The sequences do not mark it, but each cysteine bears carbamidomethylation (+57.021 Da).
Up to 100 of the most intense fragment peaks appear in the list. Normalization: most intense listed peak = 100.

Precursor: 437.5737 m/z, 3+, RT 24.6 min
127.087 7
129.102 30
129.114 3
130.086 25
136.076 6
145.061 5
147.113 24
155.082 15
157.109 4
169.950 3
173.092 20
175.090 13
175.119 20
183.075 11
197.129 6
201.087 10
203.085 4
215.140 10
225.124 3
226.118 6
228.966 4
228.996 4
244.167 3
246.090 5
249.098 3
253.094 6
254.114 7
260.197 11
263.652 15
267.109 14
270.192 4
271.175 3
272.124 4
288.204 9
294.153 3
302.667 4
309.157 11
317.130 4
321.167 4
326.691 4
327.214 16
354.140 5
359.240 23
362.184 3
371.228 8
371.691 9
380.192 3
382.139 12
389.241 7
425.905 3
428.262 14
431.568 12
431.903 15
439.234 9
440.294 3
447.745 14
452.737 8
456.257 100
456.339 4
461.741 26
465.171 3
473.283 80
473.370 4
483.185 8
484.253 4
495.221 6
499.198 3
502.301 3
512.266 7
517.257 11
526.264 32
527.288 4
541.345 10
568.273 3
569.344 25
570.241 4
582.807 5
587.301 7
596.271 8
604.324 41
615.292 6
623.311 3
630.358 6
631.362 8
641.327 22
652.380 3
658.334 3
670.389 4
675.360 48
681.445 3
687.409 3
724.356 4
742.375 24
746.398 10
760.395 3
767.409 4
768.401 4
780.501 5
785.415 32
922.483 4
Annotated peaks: 147.113 = y1, 260.197 = y2, 389.241 = y3, 263.652 = y4++, 641.327 = y5, 321.167 = y5++, 742.375 = y6, 371.691 = y6++, 270.192 = b2, 327.214 = b3, 456.257 = b4, 569.344 = b5, 670.389 = b6, 785.415 = b7, 922.483 = b8, 461.741 = b8++, 526.264 = b9++, 582.807 = b10++, 129.102 = y1-H2O, 130.086 = y1-NH3, 371.228 = y3-H2O, 623.311 = y5-H2O, 724.356 = y6-H2O, 512.266 = y9-H2O++, 127.087 = b2-NH3++, 439.234 = b4-NH3, 652.380 = b6-H2O, 326.691 = b6-H2O++, 767.409 = b7-H2O, 452.737 = b8-H2O++, 517.257 = b9-H2O++, 129.114 = a1, 428.262 = a4, 541.345 = a5, 431.568 = p-H2O+++, 431.903 = p-NH3+++, 197.129 = int(LT-H2O), 215.140 = int(LT), 249.098 = int(HE-H2O), 253.094 = int(DH), 267.109 = int(HE), 354.140 = int(TDH), 362.184 = int(HEL-H2O), 380.192 = int(HEL), 382.139 = int(DHE), 483.185 = int(TDHE), 495.221 = int(DHEL)
Call: RLGELTDHELK
Chance of being right: 0.99
Error: +0.2 ppm
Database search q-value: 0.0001
Precursor neutral mass: 1309.699 Da
Order not fixed by the main ion series: R1-L2
Further peaks fit a co-eluting peptide: EAAMNALR [z=2] - 175.119 = y1, 201.087 = b2, 272.124 = b3, 288.204 = y2, 359.240 = y3, 473.283 = y4, 604.324 = y5, 675.360 = y6, 746.398 = y7

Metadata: The sample: organism: Metallosphaera javensis; material: whole cells; treatment: none (host monoculture). Protease used: trypsin. The instrument was Orbitrap Exploris 480, and the fragmentation method was HCD.